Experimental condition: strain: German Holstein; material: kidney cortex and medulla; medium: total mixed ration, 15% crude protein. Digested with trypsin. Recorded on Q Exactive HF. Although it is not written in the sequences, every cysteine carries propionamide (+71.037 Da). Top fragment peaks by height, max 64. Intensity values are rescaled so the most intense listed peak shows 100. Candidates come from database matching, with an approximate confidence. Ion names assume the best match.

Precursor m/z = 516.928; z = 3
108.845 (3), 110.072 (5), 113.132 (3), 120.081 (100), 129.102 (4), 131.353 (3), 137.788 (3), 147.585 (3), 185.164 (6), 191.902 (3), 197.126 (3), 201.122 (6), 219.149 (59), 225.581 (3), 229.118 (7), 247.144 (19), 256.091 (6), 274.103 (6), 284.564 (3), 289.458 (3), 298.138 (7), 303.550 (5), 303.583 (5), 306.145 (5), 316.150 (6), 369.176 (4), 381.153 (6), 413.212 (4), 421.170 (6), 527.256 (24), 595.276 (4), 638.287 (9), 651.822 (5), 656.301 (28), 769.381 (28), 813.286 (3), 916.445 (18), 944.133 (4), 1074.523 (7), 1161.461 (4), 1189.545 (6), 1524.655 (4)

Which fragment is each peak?
413.212 = y3 | 527.256 = y5 | 656.301 = y6 | 769.381 = y7 | 916.445 = y8 | 1074.523 = y10 | 1189.545 = y11 | 595.276 = y11^2 | 651.822 = y12^2 | 247.144 = b2 | 129.102 = y1-H2O | 638.287 = y6-H2O | 219.149 = a2 | 201.122 = int LD-CO | 229.118 = int LD | 256.091 = int DSA-H2O | 274.103 = int DSA | 298.138 = int LDS-H2O | 306.145 = int SAF | 316.150 = int LDS | 381.153 = int EGGH | 421.170 = int DSAF | 110.072 = imm. H | 120.081 = imm. F

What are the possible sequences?
FVLDSAFLEGGHEK, probability 99%

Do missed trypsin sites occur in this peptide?
Zero missed sites.

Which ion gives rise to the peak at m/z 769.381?
You are looking at y7 at m/z 769.381, which corresponds to the last 7 residues (LEGGHEK), charge 1+.

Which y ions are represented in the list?
y3, y5, y6, y7, y8, y10, y11 and y12.

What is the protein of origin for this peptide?
Prolyl-tRNA synthetase associated domain-containing protein 1 (PRORSD1, A1A4Q2), residues 120 to 133.